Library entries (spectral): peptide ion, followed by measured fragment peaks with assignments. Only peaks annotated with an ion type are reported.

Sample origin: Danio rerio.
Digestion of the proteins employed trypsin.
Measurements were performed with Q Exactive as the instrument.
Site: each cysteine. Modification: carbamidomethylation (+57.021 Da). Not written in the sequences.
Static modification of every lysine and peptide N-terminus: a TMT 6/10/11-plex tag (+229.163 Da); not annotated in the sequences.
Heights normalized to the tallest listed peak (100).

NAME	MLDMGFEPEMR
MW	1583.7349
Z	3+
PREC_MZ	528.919
Product m/z|Abund (%)|assignment
120.081|100.0|F immonium
175.119|25.6|y1+
230.171|25.9|tag ion
306.160|15.2|y2+
532.256|49.3|y4+
589.323|74.6|b3+
777.382|16.5|b5+
Posterior probability: 99%

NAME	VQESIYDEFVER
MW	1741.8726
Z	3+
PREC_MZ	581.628
Product m/z|Abund (%)|assignment
120.081|14.5|F immonium
136.076|100.0|Y immonium
175.119|40.1|y1+
230.171|46.8|tag ion
329.238|24.0|b1+
457.297|26.6|b2+
550.298|19.7|y4+
558.344|15.3|a3+
586.342|50.8|b3+
673.370|87.6|b4+
679.341|43.4|y5+
794.367|17.6|y6+
Posterior probability: 99%

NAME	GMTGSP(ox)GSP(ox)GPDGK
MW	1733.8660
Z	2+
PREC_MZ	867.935
Product m/z|Abund (%)|assignment
171.077|2.0|internal P(ox)G
230.170|63.1|tag ion
258.108|2.1|internal GSP(ox)
259.196|1.9|a1+
270.109|1.8|internal GPD
287.192|26.3|b1+
376.275|11.1|y1+
383.157|10.1|internal P(ox)GPD
390.238|20.4|a2+
418.232|23.4|b2+
433.297|100.0|y2+
491.286|7.7|a3+
519.279|16.5|b3+
576.301|30.1|b4+
635.338|40.1|a5+
645.322|5.5|b5-H2O+
645.378|12.5|y4+
663.334|49.5|b5+
702.398|8.5|y5+
797.433|2.0|y6-H2O+
815.446|76.1|y6+
833.403|12.2|b7+
858.935|6.6|prec-H2O++
884.468|2.3|y7-H2O+
892.439|28.4|a8+
902.478|8.2|y7+
920.435|28.6|b8+
959.499|5.9|y8+
1072.548|32.4|y9+
1090.498|5.8|b10+
1159.577|2.7|y10+
1216.599|6.5|y11+
1302.581|19.0|b12+
Posterior probability: 90%